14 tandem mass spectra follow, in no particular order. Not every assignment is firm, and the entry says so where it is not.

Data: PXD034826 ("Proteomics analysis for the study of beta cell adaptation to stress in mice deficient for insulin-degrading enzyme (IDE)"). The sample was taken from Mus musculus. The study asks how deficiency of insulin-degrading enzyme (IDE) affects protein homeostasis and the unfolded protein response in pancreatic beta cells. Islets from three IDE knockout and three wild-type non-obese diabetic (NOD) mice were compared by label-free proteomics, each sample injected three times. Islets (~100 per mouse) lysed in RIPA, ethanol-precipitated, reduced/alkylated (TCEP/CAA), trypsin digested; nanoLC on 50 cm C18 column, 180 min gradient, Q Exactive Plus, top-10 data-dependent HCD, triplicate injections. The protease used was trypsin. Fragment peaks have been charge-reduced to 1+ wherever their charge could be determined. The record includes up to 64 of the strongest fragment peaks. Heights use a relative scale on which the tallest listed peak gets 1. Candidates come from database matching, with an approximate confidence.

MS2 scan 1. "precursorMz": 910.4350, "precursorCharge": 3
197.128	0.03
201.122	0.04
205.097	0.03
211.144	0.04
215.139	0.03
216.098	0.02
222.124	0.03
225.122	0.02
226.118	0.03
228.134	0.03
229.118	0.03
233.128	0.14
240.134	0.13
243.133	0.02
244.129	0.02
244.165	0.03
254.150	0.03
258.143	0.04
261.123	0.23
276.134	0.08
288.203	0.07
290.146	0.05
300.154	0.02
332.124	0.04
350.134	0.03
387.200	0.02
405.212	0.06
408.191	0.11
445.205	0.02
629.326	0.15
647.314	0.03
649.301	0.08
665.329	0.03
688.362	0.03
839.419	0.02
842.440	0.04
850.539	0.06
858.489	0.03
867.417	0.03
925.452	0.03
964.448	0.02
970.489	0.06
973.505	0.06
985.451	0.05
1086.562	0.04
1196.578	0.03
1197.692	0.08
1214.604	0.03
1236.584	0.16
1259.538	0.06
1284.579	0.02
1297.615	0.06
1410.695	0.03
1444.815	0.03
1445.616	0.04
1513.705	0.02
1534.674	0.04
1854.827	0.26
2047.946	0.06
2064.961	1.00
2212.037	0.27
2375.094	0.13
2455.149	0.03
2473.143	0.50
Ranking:
1) EKPYFPIPEDC[Carbamidomethyl]TFIQNVPLEDR plus a sodium ion in place of a proton (+21.982 Da), site not determined (about even)
Precursor neutral mass: 2728.283 Da
Interpreted peaks: y2 (290.146) | y5 (629.326) | y7 (842.440) | y8 (970.489) | y15 (1854.827) | y17 (2064.961) | y18 (2212.037) | y19 (2375.094) | y20^2 (1236.584) | y21^3 (867.417) | b2 (258.143) | b5 (665.329) | y17-17 (2047.946) | y20-17 (2455.149) | b2-18 (240.134) | b5-18 (647.314) | int. VP (197.128) | int. PI (211.144) | int. LE-28 (215.139) | int. LE-18 (225.122) | int. PY-28 (233.128) | int. LE (243.133) | int. PY (261.123) | int. PYF (408.191)

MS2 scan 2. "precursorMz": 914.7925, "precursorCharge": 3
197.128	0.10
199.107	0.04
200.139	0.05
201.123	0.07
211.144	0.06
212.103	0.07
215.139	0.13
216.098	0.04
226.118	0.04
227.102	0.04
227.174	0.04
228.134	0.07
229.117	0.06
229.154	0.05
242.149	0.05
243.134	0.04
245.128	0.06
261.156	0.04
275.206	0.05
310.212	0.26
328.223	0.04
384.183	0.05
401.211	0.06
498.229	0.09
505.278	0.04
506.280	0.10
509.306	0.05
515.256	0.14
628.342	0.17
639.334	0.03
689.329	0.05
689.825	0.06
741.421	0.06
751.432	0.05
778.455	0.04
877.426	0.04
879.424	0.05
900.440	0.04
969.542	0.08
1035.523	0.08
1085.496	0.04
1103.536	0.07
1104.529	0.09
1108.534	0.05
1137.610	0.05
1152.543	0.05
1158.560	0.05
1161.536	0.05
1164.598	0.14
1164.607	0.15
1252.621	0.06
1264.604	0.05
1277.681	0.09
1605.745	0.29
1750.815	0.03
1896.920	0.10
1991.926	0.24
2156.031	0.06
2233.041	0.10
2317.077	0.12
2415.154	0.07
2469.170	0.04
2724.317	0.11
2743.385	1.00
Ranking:
1) LTLVC[Carbamidomethyl]STAPGPLELDLTGDLESFKK, carrying a potassium ion in place of a proton (+37.956 Da) at an undetermined site (about even)
Precursor neutral mass: 2741.356 Da
Interpreted peaks: y2 (275.206) | y4 (509.306) | y6 (751.432) | y10 (1137.610) | y11 (1252.621) | y16^2 (900.440) | y17 (1896.920) | y20 (2156.031) | y21^2 (1158.560) | y22 (2415.154) | y23^2 (1264.604) | b2 (215.139) | b3 (328.223) | b15 (1605.745) | b19 (1991.926) | b2-18 (197.128) | b3-18 (310.212) | int. APG (226.118)

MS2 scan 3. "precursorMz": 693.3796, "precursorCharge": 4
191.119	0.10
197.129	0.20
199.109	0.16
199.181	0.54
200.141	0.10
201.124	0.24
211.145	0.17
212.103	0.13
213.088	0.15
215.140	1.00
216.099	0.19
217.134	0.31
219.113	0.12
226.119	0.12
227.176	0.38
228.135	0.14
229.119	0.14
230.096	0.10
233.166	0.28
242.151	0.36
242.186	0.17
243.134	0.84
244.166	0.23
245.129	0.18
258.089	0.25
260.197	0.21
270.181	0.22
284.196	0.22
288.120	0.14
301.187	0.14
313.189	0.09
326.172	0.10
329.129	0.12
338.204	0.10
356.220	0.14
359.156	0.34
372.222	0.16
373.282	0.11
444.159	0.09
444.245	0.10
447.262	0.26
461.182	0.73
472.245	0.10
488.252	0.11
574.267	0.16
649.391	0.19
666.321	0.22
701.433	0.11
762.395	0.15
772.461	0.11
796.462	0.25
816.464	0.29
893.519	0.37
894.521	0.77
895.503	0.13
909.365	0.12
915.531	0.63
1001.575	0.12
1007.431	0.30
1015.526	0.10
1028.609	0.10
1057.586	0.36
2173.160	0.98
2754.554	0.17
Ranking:
1) LQ[Deamidated]LLEPFDKWDGKDLEDLQILIK (about even)
Precursor neutral mass: 2769.489 Da
Interpreted peaks: y2 (260.197) | y3 (373.282) | y18 (2173.160) | b2 (243.134) | b3 (356.220) | y2-18 (242.186) | b3-18 (338.204) | a2 (215.140) | int. PFDK (488.252)

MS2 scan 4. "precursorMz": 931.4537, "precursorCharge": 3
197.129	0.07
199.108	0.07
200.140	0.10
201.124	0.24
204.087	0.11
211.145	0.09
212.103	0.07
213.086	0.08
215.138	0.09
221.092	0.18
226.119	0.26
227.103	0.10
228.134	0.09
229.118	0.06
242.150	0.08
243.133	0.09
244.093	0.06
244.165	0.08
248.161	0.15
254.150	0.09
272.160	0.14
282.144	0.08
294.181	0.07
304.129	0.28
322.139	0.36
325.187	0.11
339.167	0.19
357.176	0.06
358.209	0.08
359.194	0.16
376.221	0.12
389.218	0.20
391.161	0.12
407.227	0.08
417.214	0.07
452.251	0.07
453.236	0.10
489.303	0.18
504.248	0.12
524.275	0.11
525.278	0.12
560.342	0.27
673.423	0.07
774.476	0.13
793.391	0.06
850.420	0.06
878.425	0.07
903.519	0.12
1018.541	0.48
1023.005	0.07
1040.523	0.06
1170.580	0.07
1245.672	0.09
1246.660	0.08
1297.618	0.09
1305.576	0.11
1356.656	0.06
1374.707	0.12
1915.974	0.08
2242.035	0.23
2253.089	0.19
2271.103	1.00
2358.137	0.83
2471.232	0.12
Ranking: no reliable match
Precursor neutral mass: 2791.339 Da

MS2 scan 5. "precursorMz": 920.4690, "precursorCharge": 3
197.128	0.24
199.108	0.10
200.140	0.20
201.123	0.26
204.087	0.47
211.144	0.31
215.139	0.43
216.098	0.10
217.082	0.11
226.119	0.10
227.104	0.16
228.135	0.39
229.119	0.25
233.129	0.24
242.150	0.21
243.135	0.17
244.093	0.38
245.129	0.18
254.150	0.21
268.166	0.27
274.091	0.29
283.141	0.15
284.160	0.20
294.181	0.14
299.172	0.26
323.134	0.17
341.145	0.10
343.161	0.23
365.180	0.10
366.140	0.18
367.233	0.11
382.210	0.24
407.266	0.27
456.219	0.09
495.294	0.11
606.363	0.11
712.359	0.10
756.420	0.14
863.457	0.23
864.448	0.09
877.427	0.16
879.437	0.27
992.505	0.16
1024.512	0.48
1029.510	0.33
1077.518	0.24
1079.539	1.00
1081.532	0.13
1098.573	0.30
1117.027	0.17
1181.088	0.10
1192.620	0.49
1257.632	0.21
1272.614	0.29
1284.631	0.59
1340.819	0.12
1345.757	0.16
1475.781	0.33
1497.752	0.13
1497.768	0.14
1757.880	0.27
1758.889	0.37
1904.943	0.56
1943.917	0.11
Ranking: none found
Precursor neutral mass: 2758.385 Da

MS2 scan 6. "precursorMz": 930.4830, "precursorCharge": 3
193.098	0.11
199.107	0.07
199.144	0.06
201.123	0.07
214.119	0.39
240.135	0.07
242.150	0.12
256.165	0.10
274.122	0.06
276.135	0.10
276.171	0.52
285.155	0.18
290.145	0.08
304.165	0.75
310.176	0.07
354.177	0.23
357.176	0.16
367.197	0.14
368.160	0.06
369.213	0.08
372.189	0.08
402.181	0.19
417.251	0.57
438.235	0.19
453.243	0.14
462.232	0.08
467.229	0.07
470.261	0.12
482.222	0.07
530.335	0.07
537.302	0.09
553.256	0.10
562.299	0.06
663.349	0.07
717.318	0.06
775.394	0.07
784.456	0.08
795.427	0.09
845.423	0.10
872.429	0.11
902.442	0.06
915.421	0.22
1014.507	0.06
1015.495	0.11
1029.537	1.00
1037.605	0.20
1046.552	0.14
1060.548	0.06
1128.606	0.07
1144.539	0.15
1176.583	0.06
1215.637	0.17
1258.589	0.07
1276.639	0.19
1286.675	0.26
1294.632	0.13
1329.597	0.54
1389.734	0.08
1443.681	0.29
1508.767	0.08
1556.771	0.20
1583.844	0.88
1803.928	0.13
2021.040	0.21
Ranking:
1) SKDDQVTVIGAGVTLHEALAAAESLKK, carrying a calcium ion in place of two protons (+37.947 Da) at an undetermined site (about even)
Precursor neutral mass: 2788.427 Da
Interpreted peaks: y6^2 (357.176) | y18 (1803.928) | b2-17 (199.107)

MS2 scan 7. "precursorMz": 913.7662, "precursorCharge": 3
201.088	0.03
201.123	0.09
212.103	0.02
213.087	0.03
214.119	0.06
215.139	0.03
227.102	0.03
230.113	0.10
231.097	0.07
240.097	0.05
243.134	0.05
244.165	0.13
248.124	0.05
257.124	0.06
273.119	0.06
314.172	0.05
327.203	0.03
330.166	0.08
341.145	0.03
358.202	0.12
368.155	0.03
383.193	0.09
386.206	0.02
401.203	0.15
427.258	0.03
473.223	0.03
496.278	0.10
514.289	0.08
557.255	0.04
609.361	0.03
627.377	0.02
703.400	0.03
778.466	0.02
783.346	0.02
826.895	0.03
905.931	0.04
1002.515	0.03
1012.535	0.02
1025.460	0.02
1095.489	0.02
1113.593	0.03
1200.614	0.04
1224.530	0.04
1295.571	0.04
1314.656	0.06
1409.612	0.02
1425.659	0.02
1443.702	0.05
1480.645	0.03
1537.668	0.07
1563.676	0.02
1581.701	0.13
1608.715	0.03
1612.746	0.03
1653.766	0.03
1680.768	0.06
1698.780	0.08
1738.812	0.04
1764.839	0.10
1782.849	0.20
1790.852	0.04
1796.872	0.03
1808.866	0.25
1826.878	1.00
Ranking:
1) SIEALLEAGQAQDTQASHAEANQQQT (highly likely)
Modifications: none; Monoisotopic mass: 2738.2743 Da; Mass error: +0.9 ppm; Precursor neutral mass: 2738.277 Da; Residues the ladder does not order: S1-I2, E7-Q10, A11-A16, S17-Q24, Q25-T26
Interpreted peaks: y2 (248.124) | y10^2 (557.255) | b2 (201.123) | b3 (330.166) | b4 (401.203) | b5 (514.289) | b6 (627.377) | b10 (1012.535) | y2-18 (230.113) | y2-17 (231.097) | y10-18 (1095.489) | y12-17 (1295.571) | b4-18 (383.193) | b5-18 (496.278) | b6-18 (609.361) | int. AGQ (257.124) | int. IEA (314.172) | int. IEAL (427.258)

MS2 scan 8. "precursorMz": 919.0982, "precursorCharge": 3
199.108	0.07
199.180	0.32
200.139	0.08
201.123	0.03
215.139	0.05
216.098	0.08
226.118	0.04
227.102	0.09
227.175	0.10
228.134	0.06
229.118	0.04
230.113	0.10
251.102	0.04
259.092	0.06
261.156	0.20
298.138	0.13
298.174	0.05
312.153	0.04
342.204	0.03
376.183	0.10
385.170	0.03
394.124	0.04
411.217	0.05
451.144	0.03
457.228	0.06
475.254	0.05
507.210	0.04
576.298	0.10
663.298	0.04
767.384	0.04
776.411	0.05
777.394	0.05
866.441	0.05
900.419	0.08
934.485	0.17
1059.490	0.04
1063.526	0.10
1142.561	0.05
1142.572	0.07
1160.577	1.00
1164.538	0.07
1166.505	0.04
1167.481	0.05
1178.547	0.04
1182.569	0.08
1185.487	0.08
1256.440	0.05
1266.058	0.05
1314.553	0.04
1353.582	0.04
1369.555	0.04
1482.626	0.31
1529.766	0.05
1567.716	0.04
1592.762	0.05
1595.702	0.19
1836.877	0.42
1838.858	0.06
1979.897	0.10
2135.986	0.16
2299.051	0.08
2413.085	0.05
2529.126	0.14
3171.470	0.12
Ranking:
1) LIDDYGVEEEPAELPEGTSLTVDNK with a sodium ion in place of a proton (+21.982 Da) (unlocalised) (highly likely)
Precursor neutral mass: 2754.273 Da
Interpreted peaks: y2 (261.156) | y3 (376.183) | y4 (475.254) | y5 (576.298) | y7 (776.411) | y9 (934.485) | y10 (1063.526) | y11 (1160.577) | y20 (2135.986) | y21 (2299.051) | y23 (2529.126) | b2 (227.175) | b3 (342.204) | b4 (457.228) | b10 (1185.487) | b12 (1353.582) | b13 (1482.626) | b14 (1595.702) | y11-18 (1142.572) | y15-17^2 (777.394) | y20-18^2 (1059.490) | b10-18 (1167.481) | a2 (199.180) | a14 (1567.716) | int. EP-28 (199.108) | int. SL (201.123) | int. LT (215.139) | int. EP (227.102) | int. ID (229.118) | int. VE[Cation:Na] (251.102) | int. EE (259.092) | int. EPA (298.138) | int. PEGT (385.170) | int. DDY (394.124) | int. DDYG (451.144) | int. IDDY (507.210)

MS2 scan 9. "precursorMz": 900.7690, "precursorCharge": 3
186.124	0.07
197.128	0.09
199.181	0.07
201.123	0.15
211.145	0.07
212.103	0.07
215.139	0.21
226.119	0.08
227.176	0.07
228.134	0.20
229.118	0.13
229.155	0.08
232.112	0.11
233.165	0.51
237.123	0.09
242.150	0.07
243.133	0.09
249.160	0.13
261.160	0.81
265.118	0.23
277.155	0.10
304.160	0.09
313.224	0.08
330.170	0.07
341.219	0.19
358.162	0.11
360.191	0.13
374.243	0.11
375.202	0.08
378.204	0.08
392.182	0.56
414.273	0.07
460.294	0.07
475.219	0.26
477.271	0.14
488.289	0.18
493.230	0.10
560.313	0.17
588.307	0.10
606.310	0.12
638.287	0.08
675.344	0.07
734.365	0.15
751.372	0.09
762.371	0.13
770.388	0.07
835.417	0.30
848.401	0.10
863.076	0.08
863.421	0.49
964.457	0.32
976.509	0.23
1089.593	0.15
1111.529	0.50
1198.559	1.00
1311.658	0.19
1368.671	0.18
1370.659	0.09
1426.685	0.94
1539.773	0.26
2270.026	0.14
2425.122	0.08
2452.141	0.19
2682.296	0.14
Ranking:
1) GALMAN[Deamidated]FLTQGQVC[Carbamidomethyl]C[Carbamidomethyl]NGTRVFVQK (less likely)
2) GALMANFLTQGQ[Deamidated]VC[Carbamidomethyl]C[Carbamidomethyl]NGTRVFVQK (less likely)
Precursor neutral mass: 2699.285 Da
Interpreted peaks (first sequence): y3 (374.243) | y4^2 (261.160) | y11 (1368.671) | y12^2 (734.365) | b3 (242.150)

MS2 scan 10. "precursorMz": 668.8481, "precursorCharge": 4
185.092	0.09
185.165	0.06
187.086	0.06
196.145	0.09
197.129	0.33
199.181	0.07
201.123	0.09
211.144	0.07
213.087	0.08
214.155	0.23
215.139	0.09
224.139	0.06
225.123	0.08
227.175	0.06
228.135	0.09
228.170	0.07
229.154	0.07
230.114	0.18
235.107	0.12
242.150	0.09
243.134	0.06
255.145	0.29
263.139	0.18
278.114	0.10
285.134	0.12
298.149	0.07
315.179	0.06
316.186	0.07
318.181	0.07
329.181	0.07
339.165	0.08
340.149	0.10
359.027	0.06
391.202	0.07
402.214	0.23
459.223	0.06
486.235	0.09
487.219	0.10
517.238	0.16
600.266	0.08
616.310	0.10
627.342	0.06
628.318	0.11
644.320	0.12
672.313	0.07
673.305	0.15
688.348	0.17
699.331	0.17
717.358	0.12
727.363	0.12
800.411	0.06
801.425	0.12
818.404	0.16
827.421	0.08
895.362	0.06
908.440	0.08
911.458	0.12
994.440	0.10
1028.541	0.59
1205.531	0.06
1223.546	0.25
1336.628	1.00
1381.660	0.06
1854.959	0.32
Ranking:
1) QIDFWKPDSATQVKPLTTVDFHV (highly likely)
Modifications: none; Monoisotopic mass: 2671.3646 Da; Mass error: -0.5 ppm; Precursor neutral mass: 2671.363 Da; Residues the ladder does not order: Q1-I2, D3-K14, P15-T17, H22-V23
Interpreted peaks: y2 (255.145) | y3 (402.214) | y4 (517.238) | y5 (616.310) | y6 (717.358) | y9 (1028.541) | b2 (242.150) | b2-18 (224.139) | b2-17 (225.123) | b3-18 (339.165) | b3-17 (340.149) | b4-18 (486.235) | b4-17 (487.219) | b5-18 (672.313) | b5-17 (673.305) | b6-18 (800.411) | a2 (214.155) | a3 (329.181) | int. LTT (316.186) | int. PDSATQ (600.266)

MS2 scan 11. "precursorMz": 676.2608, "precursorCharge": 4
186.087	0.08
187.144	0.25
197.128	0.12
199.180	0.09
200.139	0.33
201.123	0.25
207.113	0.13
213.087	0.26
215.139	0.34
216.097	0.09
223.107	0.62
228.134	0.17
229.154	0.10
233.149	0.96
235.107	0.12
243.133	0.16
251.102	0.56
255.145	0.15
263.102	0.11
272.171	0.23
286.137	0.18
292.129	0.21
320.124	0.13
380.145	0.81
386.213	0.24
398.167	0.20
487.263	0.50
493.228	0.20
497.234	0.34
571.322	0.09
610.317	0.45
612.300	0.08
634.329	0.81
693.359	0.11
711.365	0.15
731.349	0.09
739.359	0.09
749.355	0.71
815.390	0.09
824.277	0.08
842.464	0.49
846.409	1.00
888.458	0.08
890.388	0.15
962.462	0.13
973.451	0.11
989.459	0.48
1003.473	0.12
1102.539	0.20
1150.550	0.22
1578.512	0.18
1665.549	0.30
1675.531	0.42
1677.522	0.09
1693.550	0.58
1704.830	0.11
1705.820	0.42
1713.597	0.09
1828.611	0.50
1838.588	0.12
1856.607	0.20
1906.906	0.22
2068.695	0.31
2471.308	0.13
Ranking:
1) DGSDYEGWC[Carbamidomethyl]WPGSASYPDFTNPR + a calcium ion in place of two protons (+37.947 Da) (site open) (about even)
Precursor neutral mass: 2701.014 Da
Interpreted peaks: y2 (272.171) | y3 (386.213) | y4 (487.263) | y5 (634.329) | y6 (749.355) | y7 (846.409) | b15 (1693.550) | b16 (1856.607) | b18 (2068.695) | y2-17 (255.145) | y6-18 (731.349) | b15-18 (1675.531) | b16-18 (1838.588) | a15 (1665.549) | a16 (1828.611) | int. GSA (216.097)

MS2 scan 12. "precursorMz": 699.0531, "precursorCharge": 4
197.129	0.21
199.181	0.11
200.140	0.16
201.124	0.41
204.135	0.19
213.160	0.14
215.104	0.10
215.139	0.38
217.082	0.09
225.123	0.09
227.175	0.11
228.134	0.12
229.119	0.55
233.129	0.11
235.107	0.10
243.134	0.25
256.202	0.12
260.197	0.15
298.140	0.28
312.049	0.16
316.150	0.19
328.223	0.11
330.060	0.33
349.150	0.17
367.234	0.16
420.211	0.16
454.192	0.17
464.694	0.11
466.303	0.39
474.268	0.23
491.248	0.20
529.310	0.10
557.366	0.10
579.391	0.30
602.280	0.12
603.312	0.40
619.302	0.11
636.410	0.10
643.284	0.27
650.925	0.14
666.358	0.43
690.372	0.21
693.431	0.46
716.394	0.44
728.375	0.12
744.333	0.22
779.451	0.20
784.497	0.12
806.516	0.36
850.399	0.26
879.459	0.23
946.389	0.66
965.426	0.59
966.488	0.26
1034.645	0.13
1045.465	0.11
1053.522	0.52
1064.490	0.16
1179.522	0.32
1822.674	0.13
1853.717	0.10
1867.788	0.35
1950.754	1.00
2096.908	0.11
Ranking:
1) LDSVESVLPYEYTAFDFC[Carbamidomethyl]QASEGK with a calcium ion in place of two protons (+37.947 Da); the site is not settled (about even)
Precursor neutral mass: 2792.183 Da
Interpreted peaks: y2 (204.135) | y4 (420.211) | y5 (491.248) | y6 (619.302) | y15 (1853.717) | y16 (1950.754) | b2 (229.119) | b3 (316.150) | b16 (1867.788) | y6-17 (602.280) | b3-18 (298.140) | a2 (201.124)

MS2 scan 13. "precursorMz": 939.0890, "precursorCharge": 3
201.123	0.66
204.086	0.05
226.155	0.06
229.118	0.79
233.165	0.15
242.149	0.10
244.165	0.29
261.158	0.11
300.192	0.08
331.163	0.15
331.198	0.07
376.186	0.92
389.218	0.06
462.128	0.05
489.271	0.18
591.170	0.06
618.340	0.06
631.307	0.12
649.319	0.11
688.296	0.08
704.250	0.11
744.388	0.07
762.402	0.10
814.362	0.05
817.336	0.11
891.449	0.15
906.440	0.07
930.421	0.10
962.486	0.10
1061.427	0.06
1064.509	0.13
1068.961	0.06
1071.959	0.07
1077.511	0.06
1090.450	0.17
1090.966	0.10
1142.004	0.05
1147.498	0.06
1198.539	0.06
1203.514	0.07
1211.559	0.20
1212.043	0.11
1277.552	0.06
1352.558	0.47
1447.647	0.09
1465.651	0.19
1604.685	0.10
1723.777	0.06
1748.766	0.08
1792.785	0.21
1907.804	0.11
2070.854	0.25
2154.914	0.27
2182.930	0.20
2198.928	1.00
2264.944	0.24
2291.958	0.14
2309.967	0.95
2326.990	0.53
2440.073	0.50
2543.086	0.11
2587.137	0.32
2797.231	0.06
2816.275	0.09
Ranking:
1) DLFLQGAYDTISQNFGTC[Carbamidomethyl]QSLSSPK, carrying a calcium ion in place of two protons (+37.947 Da) at an undetermined site (highly likely)
Precursor neutral mass: 2814.245 Da
Interpreted peaks: y2 (244.165) | y3 (331.198) | y6 (618.340) | y8 (906.440) | y10 (1064.509) | y11 (1211.559) | y17 (1907.804) | y18 (2070.854) | y20 (2198.928) | y21 (2326.990) | y22 (2440.073) | y23 (2587.137) | b2 (229.118) | b3 (376.186) | b4 (489.271) | b9 (1061.427) | b14 (1604.685) | y2-18 (226.155) | y20-18^2 (1090.966) | y21-17 (2309.967) | a2 (201.123) | int. LF-28 (233.165) | int. LQ (242.149) | int. LF (261.158) | int. FLQ (389.218)

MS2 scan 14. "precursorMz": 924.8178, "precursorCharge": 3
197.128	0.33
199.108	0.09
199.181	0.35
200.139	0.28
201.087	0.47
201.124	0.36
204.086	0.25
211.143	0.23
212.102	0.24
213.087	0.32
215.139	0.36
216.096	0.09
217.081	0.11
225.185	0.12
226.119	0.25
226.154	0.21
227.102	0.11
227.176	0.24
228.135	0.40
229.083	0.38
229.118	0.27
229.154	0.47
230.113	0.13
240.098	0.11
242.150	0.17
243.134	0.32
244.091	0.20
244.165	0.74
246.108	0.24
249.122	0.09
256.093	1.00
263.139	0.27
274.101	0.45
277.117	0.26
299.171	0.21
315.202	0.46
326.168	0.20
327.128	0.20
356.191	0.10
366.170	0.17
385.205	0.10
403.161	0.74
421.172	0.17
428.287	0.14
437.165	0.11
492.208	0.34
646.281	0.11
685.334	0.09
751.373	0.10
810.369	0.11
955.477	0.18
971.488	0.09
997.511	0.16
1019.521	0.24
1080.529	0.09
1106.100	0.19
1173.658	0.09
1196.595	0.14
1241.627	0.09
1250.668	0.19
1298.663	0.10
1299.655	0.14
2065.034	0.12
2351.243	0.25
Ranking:
1) [Carbamidomethyl]-DTFAATASQLHSNVVNYVQQILAPK (about even)
Precursor neutral mass: 2771.432 Da
Interpreted peaks: y2 (244.165) | y3 (315.202) | y4 (428.287) | y10 (1173.658) | b2 (274.101) | b3 (421.172) | b4 (492.208) | y2-18 (226.154) | b2-18 (256.093) | b3-18 (403.161) | b6-18 (646.281) | a2 (246.108) | int. VQQ (356.191)